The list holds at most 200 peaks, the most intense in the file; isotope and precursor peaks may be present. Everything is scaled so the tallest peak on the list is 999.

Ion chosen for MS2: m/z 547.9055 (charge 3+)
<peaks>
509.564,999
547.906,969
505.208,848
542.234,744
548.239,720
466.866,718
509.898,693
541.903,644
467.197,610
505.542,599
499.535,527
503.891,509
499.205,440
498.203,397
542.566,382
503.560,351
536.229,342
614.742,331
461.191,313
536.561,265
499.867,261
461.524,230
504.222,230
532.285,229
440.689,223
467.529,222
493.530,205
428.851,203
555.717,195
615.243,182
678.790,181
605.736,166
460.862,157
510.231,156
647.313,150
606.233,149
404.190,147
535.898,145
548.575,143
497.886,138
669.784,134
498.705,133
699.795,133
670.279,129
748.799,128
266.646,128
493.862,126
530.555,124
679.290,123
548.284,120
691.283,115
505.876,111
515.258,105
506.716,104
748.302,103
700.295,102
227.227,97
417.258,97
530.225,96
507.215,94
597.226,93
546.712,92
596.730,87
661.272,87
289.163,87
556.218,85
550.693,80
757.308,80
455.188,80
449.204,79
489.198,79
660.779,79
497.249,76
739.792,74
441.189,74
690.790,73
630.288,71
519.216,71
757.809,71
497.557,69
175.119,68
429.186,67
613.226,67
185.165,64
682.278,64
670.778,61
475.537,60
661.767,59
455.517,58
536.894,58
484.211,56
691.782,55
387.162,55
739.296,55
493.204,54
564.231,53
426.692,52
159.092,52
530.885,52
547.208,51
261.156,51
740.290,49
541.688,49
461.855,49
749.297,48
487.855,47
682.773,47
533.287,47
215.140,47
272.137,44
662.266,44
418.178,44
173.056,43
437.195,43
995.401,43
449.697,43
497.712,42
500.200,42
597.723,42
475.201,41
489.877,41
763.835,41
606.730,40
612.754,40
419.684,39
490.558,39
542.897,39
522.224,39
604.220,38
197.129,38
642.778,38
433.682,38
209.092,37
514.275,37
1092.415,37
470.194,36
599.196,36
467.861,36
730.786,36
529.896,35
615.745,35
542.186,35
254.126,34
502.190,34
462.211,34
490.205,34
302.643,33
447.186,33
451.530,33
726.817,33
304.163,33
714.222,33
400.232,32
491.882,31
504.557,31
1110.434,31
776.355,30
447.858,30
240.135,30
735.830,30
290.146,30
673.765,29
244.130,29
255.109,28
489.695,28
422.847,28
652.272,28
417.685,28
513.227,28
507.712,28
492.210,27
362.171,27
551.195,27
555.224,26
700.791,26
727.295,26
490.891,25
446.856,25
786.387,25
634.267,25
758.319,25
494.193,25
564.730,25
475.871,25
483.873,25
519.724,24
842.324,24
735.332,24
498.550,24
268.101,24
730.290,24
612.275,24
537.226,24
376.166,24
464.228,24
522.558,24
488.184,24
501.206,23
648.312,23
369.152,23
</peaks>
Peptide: DGIKPMWEDDRNK and a calcium ion in place of two protons (+37.947 Da), position not fixed by the fragments [0.90]
Protein match: Eukaryotic translation initiation factor 4E family member 1c isoform X1 (eif4e1c, A0AC58H109)
Position in protein: 109-121
Protein's organism: Danio rerio
Precursor neutral mass: 1640.695 Da
Fragment annotation: 159.092 Imm-W | 173.056 b2 | 244.130 y2-NH3 | 261.156 y2 | 266.646 y4(2+) | 387.162 int(DDR) | 400.232 y3-NH3 | 417.258 y3 | 489.198 b8-H2O(2+) | 489.695 b8-H2O(2+) 13C | 490.558 y11(3+) | 490.891 y11(3+) 13C | 498.203 b8(2+) | 498.705 b8(2+) 13C | 501.206 int(DDRN) | 509.564 y12(3+) | 509.898 y12(3+) 13C | 510.231 y12(3+) 13C2 | 514.275 y4-H2O | 515.258 y4-NH3 | 532.285 y4 | 533.287 y4 13C | 541.903 precursor-H2O(3+) | 542.234 precursor-NH3(3+) | 542.566 precursor-NH3(3+) 13C | 542.897 precursor-NH3(3+) 13C2 | 547.906 precursor(3+) | 548.239 precursor(3+) 13C | 548.575 precursor(3+) 13C2 | 555.717 b9(2+) | 556.218 b9(2+) 13C | 604.220 b10-H2O(2+) | 605.736 y9-H2O(2+) | 606.233 y9-H2O(2+) 13C | 606.730 y9-H2O(2+) 13C2 | 613.226 b10(2+) | 614.742 y9(2+) | 615.243 y9(2+) 13C | 615.745 y9(2+) 13C2 | 630.288 y5-NH3 | 647.313 y5 | 648.312 y5 13C | 669.784 y10-H2O(2+) | 678.790 y10(2+) | 679.290 y10(2+) 13C | 682.278 b11-H2O(2+) | 691.283 b11(2+) | 691.782 b11(2+) 13C | 726.817 y11-NH3(2+) | 735.332 y11(2+) | 735.830 y11(2+) 13C | 739.296 b12-H2O(2+) | 739.792 b12-NH3(2+) | 740.290 b12-NH3(2+) 13C | 748.302 b12(2+) | 748.799 b12(2+) 13C | 749.297 b12(2+) 13C2 | 763.835 y12(2+) | 995.401 b8 | 1092.415 b9-H2O | 1110.434 b9

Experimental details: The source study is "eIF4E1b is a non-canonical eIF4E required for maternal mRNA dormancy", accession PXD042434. The sample was taken from Danio rerio. Digestion was done with trypsin. Fragmentation: HCD.